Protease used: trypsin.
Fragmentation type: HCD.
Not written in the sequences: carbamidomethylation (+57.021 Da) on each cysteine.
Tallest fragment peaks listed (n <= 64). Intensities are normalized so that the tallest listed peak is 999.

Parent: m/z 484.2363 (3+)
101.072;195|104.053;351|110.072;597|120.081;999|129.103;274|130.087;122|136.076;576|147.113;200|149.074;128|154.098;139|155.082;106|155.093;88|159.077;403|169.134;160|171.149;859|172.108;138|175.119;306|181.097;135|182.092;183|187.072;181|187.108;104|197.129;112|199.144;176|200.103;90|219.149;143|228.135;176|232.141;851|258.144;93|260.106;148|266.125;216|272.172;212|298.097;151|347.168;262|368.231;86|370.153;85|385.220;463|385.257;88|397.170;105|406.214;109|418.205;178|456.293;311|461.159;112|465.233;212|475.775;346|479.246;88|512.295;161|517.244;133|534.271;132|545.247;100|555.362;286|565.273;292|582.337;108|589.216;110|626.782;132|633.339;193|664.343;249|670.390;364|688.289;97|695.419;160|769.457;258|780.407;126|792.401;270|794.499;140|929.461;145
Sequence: VVYCHQVFAN[+0.9840]GR
Reliability: confident
Theoretical neutral mass: 1449.6823 Da; Intensity explained: 53%; Cleavages seen: 10 of 11; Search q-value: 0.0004; Neutral mass: 1449.687 Da; Order not shown by the fragments: none
Peak annotations: y1 175.119, y2 232.141, y3 347.168, y4 418.205, y5 565.273, y6 664.343, y7 792.401, y8 929.461, y8^2+ 465.233, y9^2+ 545.247, y10^2+ 626.782, b2 199.144, a2 171.149, internal AN[+0.9840]-CO 159.077, internal AN[+0.9840] 187.072, internal QV 228.135, internal HQ 266.125, internal CH 298.097, internal YCH 461.159, internal YCHQ 589.216, immonium Q 101.072, immonium H 110.072, immonium F 120.081, immonium Y 136.076